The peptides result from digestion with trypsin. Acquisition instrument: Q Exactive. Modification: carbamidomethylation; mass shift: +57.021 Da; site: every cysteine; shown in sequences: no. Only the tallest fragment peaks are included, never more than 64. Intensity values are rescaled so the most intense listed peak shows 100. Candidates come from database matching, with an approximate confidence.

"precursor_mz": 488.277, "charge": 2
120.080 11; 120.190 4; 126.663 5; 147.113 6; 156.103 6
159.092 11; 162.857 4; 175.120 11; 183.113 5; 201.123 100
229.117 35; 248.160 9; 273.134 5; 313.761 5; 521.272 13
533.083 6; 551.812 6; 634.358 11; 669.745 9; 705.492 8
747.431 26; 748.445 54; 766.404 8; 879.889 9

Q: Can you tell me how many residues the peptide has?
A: It contains 8 residues.

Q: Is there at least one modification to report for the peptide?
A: Negative.

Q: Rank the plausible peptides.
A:
#1 DILLSWTK - 98%

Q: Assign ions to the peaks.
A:
- y1, 147.11
- W immonium, 159.09
- a2, 201.12
- b2, 229.12
- y2, 248.16
- y4, 521.27
- y5, 634.36
- y6, 747.43

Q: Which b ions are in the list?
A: b2.

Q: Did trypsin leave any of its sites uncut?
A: Missed sites: 0.